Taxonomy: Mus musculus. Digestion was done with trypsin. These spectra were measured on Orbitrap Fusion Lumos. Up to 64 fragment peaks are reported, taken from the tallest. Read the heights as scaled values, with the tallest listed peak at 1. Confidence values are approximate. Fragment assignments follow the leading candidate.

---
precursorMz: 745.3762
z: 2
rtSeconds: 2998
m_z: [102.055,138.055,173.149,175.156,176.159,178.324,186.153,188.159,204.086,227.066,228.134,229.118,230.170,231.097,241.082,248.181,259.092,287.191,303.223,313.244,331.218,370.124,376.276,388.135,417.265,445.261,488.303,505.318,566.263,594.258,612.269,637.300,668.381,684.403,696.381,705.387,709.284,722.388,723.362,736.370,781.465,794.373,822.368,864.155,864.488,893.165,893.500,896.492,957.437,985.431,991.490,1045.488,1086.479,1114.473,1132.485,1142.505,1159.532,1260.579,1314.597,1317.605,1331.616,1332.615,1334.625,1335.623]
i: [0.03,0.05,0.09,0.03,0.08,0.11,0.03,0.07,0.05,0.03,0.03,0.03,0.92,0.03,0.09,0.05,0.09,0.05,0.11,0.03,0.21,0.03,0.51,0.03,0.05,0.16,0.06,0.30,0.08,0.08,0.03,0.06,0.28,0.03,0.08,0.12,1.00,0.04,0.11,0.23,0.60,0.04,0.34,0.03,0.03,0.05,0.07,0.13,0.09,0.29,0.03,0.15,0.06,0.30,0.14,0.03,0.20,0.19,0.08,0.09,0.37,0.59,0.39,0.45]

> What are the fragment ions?
m/z 376.276: y(1)+
m/z 505.318: y(2)+
m/z 668.381: y(3)+
m/z 781.465: y(4)+
m/z 896.492: y(5)+
m/z 1045.488: y(6)+
m/z 1159.532: y(7)+
m/z 331.218: b(1)+
m/z 445.261: b(2)+
m/z 594.258: b(3)+
m/z 709.284: b(4)+
m/z 822.368: b(5)+
m/z 985.431: b(6)+
m/z 1114.473: b(7)+
m/z 1142.505: y(7)-NH3+
m/z 303.223: a(1)+
m/z 417.265: a(2)+
m/z 566.263: a(3)+
m/z 794.373: a(5)+
m/z 957.437: a(6)+
m/z 1086.479: a(7)+
m/z 736.370: precursor-H2O++
m/z 229.118: internal DL
m/z 102.055: Imm-E
m/z 230.170: whole tag

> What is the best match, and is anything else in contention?
(tmt)-TNC(mmts)DLYEK(tmt) (0.99)